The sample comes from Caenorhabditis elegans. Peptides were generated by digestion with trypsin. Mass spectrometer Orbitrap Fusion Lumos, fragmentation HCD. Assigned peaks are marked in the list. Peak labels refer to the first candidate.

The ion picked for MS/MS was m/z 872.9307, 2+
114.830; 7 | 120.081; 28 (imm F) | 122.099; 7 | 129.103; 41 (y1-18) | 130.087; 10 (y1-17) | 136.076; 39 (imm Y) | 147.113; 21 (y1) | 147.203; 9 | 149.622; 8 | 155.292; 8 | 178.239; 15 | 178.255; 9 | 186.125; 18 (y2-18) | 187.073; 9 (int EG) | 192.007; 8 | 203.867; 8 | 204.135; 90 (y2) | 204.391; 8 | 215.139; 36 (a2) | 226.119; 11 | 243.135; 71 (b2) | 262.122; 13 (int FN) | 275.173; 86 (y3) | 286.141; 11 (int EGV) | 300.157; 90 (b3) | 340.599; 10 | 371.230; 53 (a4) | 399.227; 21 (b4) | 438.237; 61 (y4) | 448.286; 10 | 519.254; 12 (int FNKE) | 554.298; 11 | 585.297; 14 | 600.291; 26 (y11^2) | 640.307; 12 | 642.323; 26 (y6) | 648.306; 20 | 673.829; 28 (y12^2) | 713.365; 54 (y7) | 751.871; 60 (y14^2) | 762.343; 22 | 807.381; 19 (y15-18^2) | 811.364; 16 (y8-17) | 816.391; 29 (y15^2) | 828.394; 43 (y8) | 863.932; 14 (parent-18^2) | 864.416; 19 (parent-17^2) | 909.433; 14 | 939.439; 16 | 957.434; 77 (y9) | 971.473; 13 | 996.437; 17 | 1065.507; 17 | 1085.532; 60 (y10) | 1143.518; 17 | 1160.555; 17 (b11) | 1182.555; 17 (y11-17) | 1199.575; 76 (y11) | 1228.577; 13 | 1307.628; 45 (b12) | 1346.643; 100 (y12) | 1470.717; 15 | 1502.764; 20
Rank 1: LEGVFNKEDAGFYAGK
Reliability: 99%
Close rivals: n/a
Calculated mass: 1743.8468 Da
Mass error: +0.0 ppm
Source protein: Large ribosomal subunit protein eL33 (rpl-35A, P49180)
Precursor neutral mass: 1743.847 Da
Residues whose order the peaks leave open: none